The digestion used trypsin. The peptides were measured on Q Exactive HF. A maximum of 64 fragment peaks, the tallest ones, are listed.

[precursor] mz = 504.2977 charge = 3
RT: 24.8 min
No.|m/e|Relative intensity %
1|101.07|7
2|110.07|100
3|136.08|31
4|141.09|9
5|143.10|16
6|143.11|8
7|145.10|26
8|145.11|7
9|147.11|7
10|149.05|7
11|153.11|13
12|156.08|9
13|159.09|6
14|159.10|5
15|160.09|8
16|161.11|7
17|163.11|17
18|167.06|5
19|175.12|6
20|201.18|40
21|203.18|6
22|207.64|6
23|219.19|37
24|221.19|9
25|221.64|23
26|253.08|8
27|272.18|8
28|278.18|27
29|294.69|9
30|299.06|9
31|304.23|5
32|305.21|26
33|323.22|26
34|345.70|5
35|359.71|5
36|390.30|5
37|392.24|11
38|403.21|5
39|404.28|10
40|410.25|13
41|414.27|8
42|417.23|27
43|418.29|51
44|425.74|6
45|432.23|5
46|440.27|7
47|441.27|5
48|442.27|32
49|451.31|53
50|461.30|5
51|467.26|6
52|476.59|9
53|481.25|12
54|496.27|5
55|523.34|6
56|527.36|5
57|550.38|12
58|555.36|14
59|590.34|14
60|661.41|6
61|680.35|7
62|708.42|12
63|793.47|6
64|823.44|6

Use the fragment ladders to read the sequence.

Precursor neutral mass is 1509.871 Da (m/z 504.2977, charge state 3+).

The y-ion series, read from the C-terminus, with a start of 19.018 (water plus a proton):
y1 451.31: +432.29 = K(+304.21)
y2 550.38: +99.07 = V
y4 793.47: +243.09 = a gap that fits D + Q, or E + N, or G + W (order open)
Delta mass, final y ion to intact peptide (MH+): 717.41 = a gap, not read here

b series, read from the N-terminus, beginning at a proton (1.007):
b1 418.29: +417.28 = L/I with the terminal +304.21
b2 555.36: +137.07 = H

Given the precursor mass, the b ion at 555.36 and the y ion at 793.47 break bonds that are 163.06 apart: Y

Combined: (itraq8)-LHY<243.09>VK(itraq8). These steps give only the mass of each gap. Read L as L or I.

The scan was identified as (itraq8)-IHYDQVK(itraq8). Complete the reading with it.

243.09 Da is DQ, whose residues add up to 243.086.
Whole peptide: calculated 1509.876 Da, measured 1509.871.

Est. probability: 0.99
Fragment ions:
  101.07 imm(Q)
  110.07 imm(H)
  136.08 imm(Y)
  278.18 b2++
  305.21 cleaved tag
  359.71 b3++
  390.30 a1+
  417.23 b4++
  418.29 b1+
  451.31 y1+
  481.25 b5++
  527.36 a2+
  550.38 y2+
  555.36 b2+
  661.41 y3-NH3+
  793.47 y4+